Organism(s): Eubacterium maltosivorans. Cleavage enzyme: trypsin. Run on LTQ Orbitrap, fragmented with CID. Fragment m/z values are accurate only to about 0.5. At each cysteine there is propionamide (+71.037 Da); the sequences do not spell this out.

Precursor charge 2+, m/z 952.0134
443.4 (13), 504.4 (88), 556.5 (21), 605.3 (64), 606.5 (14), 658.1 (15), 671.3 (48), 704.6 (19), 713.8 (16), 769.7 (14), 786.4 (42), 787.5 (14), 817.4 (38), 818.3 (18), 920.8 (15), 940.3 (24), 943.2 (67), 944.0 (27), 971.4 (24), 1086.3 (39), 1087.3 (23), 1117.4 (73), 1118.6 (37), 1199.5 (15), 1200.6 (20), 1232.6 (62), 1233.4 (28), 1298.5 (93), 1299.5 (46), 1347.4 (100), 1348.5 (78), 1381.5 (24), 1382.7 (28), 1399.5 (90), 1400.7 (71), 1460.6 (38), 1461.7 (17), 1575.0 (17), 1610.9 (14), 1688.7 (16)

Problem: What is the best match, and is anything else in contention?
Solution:
  SKNLLDDGQDIVTPLFK, probability 99%

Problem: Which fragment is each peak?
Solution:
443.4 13 b4
504.4 88 y4
556.5 21 b5
605.3 64 y5
606.5 14 ?
658.1 15 ?
671.3 48 b6
704.6 19 y6
713.8 16 ?
769.7 14 ?
786.4 42 b7
787.5 14 b7 isotope
817.4 38 y7
818.3 18 y7 isotope
920.8 15 ?
940.3 24 ?
943.2 67 parent-H2O++
944.0 27 ?
971.4 24 b9
1086.3 39 b10
1087.3 23 b10 isotope
1117.4 73 y10
1118.6 37 y10 isotope
1199.5 15 b11
1200.6 20 ?
1232.6 62 y11
1233.4 28 ?
1298.5 93 b12
1299.5 46 b12 isotope
1347.4 100 y12
1348.5 78 y12 isotope
1381.5 24 b13-H2O
1382.7 28 b13-NH3
1399.5 90 b13
1400.7 71 ?
1460.6 38 y13
1461.7 17 y13 isotope
1575.0 17 ?
1610.9 14 ?
1688.7 16 ?

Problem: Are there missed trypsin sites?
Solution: Cleavage did not occur after K2; the total is 1.

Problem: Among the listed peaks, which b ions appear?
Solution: b4, b5, b6, b7, b9, b10, b11, b12 and b13.

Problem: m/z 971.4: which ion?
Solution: The peak at m/z 971.4 is b9: the first 9 residues (SKNLLDDGQ), charge 1+.